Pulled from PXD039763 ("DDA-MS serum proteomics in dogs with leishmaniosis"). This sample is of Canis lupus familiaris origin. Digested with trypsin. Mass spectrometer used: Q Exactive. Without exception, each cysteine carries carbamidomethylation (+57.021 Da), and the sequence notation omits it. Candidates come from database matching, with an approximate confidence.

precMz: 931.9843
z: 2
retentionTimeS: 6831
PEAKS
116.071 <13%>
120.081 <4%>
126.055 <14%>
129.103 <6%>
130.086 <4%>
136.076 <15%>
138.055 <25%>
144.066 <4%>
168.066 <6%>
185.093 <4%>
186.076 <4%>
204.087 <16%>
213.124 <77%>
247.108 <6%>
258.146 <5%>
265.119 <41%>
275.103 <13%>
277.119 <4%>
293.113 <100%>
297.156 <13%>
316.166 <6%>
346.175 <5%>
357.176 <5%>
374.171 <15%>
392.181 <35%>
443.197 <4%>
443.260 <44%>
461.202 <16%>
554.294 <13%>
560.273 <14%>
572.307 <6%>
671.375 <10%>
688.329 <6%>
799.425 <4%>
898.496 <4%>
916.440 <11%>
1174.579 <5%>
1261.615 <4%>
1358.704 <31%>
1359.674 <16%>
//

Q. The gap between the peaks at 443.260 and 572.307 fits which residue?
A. Gap of 129.047 observed, consistent with residue mass 129.043 for glutamate (E).

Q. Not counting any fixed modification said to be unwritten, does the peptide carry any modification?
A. No, nothing to report.

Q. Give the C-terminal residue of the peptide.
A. K, lysine.

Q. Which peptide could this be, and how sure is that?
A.
1. EYVLPSFEVQVEPAQK [confident, 99%]

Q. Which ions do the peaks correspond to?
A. 293.113 is b2; 443.260 is y4; 265.119 is a2; 392.181 is b3; 1358.704 is y12; 461.202 is int(PSFE); 374.171 is b3-H2O; 136.076 is immonium Y; 560.273 is int(PSFEV); 554.294 is y5-H2O; 275.103 is b2-H2O; 297.156 is int(PAQ); 671.375 is y6; 688.329 is int(PSFEVQ); 129.103 is y1-H2O; 572.307 is y5; 258.146 is y2-NH3; 357.176 is int(EVQ); 1174.579 is b10-H2O; 120.081 is immonium F; 185.093 is int(PS); 277.119 is int(FE); 130.086 is y1-NH3; 898.496 is y8; 799.425 is y7

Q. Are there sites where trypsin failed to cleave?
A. None were missed.

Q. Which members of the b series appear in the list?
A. b2 and b3.

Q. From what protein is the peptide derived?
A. Complement C3 (C3, A0A8C0NYP3), residues 275 to 290.

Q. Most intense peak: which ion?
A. Ion b2 is the peak at m/z 293.113: the first 2 residues (EY), charge 1+.